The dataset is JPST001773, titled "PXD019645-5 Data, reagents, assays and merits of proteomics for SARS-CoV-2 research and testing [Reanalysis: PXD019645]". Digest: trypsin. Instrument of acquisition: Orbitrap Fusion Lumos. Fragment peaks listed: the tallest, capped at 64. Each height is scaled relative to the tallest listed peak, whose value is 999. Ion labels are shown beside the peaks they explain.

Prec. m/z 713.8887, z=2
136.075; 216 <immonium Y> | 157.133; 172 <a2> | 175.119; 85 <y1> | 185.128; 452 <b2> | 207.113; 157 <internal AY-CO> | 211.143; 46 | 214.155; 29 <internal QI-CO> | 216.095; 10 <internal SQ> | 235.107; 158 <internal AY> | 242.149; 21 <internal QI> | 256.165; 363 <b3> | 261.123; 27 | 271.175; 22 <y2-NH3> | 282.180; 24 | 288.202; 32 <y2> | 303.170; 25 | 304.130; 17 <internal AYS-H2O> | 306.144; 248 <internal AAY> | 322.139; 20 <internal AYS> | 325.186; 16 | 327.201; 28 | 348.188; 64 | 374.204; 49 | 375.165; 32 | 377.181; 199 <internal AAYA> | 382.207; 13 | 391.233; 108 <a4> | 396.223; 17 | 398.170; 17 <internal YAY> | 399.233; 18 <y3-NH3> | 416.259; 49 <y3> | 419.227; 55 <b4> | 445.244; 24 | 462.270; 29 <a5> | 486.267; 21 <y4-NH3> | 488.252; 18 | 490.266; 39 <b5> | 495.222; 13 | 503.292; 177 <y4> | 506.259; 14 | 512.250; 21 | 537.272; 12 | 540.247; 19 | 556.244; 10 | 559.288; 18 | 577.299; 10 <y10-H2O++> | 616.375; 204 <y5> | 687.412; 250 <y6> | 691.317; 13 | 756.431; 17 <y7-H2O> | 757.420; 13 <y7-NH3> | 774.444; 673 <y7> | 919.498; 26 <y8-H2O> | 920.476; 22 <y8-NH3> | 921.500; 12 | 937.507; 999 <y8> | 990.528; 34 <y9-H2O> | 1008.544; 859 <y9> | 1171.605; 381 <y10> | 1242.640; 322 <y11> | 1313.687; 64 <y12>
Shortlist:
  IAAYAYSALSQIR (prob. 99%)
Modifications: none; Calculated mass: 1425.7616 Da; Error: +0.9 ppm; Matched intensity: 93%; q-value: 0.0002; Order not shown by the fragments: none